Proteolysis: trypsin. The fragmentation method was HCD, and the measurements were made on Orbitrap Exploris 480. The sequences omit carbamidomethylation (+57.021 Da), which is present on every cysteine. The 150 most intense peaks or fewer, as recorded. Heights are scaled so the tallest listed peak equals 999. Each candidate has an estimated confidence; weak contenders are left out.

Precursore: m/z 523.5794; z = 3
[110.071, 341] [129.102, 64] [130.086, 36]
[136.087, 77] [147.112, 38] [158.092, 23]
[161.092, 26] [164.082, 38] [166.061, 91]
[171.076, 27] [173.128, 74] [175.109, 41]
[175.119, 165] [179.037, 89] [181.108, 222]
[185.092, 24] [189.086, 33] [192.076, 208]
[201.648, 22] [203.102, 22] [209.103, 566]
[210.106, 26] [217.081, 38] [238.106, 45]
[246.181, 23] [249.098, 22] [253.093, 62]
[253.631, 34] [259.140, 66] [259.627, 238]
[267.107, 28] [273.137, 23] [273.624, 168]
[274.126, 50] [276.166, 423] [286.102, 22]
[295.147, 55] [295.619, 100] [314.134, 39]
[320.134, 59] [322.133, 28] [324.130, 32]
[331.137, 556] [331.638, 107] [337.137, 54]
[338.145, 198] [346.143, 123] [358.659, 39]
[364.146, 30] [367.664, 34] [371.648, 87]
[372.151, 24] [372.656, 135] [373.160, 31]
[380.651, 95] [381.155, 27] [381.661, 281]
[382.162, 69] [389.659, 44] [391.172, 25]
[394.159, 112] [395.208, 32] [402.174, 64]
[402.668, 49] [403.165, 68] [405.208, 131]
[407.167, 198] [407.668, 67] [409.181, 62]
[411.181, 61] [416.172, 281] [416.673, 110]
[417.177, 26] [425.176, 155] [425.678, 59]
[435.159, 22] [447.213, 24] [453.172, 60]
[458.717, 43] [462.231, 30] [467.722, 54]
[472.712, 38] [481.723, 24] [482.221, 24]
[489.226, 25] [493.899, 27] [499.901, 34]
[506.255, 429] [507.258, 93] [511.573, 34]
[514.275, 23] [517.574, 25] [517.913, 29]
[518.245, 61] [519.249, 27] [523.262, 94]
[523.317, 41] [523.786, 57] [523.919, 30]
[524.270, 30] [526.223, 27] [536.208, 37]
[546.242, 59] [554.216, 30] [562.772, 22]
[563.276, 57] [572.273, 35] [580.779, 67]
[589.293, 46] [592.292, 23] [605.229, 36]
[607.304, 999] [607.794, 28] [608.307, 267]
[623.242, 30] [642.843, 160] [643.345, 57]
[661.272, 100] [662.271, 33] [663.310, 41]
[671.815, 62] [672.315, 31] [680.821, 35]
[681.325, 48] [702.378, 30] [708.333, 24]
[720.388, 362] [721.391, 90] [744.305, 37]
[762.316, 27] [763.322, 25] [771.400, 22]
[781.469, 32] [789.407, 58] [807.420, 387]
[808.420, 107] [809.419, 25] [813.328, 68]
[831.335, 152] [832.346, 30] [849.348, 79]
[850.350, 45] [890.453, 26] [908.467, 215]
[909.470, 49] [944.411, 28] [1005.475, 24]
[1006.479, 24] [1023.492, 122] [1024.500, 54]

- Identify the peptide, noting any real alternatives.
  1. AHEAHDTSLTTETR, firm, 99%

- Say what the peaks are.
  110.071 H immonium, 158.092 y1-NH3, 161.092 internal-TS-CO, 171.076 internal-TS-H2O, 175.109 internal-TT-CO, 175.119 y1, 181.108 a2, 185.092 internal-TT-H2O, 189.086 internal-TS, 203.102 internal-TT, 209.103 b2, 210.106 b2 isotope, 217.081 internal-DT, 249.098 internal-HE-H2O, 253.093 internal-HD, 253.631 y4 2+, 259.140 y2-NH3, 267.107 internal-HE, 273.624 b5 2+, 274.126 b5 2+ isotope, 276.166 y2, 295.147 y5-H2O 2+, 320.134 b3-H2O, 322.133 b6-H2O 2+, 324.130 internal-AHD, 331.137 b6 2+, 331.638 b6 2+ isotope, 338.145 b3, 372.656 b7-H2O 2+, 373.160 b7-H2O 2+ isotope, 381.661 b7 2+, 382.162 b7 2+ isotope, 391.172 b4-H2O, 395.208 y7-H2O 2+, 405.208 y3, 409.181 b4, 416.172 b8-H2O 2+, 416.673 b8-H2O 2+ isotope, 417.177 b8-H2O 2+ 2nd isotope, 425.176 b8 2+, 425.678 b8 2+ isotope, 453.172 internal-EAHD, 472.712 b9-H2O 2+, 481.723 b9 2+, 482.221 b9 2+ isotope, 489.226 y4-NH3, 499.901 y13 3+, 506.255 y4, 507.258 y4 isotope, 517.574 p-H2O 3+, 517.913 p-H2O 3+ isotope, 518.245 a5, 519.249 a5 isotope, 546.242 b5, 580.779 y10 2+, 589.293 y5-H2O, 607.304 y5, 608.307 y5 isotope, 661.272 b6, 662.271 b6 isotope, 671.815 y12-H2O 2+, 672.315 y12-H2O 2+ isotope, 680.821 y12 2+, 681.325 y12 2+ isotope, 702.378 y6-H2O, 720.388 y6, 721.391 y6 isotope, 744.305 b7-H2O, 762.316 b7, 763.322 b7 isotope, 789.407 y7-H2O, 807.420 y7, 808.420 y7 isotope, 809.419 y7 2nd isotope, 831.335 b8-H2O, 849.348 b8, 850.350 b8 isotope, 890.453 y8-H2O, 908.467 y8, 909.470 y8 isotope, 944.411 b9-H2O, 1005.475 y9-H2O, 1006.479 y9-H2O isotope, 1023.492 y9, 1024.500 y9 isotope